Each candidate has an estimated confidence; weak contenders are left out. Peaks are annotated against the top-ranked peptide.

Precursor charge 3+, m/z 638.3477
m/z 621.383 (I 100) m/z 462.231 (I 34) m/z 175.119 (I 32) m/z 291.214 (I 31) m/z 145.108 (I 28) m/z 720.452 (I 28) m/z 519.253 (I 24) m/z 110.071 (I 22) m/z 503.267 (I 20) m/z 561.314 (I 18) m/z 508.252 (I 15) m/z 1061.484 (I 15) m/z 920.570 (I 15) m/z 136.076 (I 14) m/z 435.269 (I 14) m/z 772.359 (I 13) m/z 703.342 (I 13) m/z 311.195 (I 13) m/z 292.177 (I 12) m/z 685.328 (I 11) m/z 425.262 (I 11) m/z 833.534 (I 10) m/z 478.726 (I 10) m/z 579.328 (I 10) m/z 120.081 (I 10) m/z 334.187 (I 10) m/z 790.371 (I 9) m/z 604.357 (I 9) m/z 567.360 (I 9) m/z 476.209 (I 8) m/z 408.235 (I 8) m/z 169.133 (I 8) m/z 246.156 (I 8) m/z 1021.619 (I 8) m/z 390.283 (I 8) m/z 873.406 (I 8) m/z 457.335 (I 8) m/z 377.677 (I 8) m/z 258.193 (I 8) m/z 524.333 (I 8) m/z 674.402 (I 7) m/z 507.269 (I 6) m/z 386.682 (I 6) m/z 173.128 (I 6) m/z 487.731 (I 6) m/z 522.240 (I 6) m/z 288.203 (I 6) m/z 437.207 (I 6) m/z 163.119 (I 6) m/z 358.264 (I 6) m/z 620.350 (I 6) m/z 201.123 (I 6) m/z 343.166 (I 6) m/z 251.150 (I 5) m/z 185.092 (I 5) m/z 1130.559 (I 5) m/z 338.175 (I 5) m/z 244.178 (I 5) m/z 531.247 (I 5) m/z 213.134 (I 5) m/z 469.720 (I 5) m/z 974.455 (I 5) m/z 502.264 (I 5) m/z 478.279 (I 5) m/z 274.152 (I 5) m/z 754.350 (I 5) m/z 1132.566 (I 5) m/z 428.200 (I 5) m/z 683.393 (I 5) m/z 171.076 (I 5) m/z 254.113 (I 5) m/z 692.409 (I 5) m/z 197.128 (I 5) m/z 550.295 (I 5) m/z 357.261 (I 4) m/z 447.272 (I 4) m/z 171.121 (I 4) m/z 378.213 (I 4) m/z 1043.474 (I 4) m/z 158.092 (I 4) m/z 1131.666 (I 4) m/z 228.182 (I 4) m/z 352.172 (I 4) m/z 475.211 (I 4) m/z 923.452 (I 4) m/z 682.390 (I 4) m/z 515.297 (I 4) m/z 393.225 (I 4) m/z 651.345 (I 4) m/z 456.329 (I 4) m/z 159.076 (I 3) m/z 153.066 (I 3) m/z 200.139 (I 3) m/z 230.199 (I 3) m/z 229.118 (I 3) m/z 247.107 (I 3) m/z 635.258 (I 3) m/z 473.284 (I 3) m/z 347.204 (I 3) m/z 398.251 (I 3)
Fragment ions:
ion	m/z
y_1	291.21
y_3	435.27
y_4	550.30
y_5	651.35
y_8	923.45
y_8^2+	462.23
b_1	244.18
b_3	478.28
b_4	579.33
b_5	692.41
b_4-18	561.31
b_5-18	674.40
Imm-Y	136.08
whole tag	145.11
Rank 1: (itraq4)-VYATILNAGTNTDGSK(itraq4) - 0.99
Precursor mass error: +3.5 ppm
Matched intensity: 20%
Bond coverage: 9 of 15
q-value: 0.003
Source protein: Fatty acid synthase (Fasn, P19096)
Location: 242-257
Taxon: Mus musculus
Neutral mass: 1912.021 Da
Order not fixed by the main ion series: Y2-A3, L6-A8, G9-N11, G14-S15

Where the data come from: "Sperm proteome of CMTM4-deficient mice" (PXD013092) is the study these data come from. The sample comes from Mus musculus. Conditions of this sample: material: sperm; itraq mix: Cmtm4 knockout and wild type. Proteins were subjected to digestion with trypsin. Instrument | Q Exactive.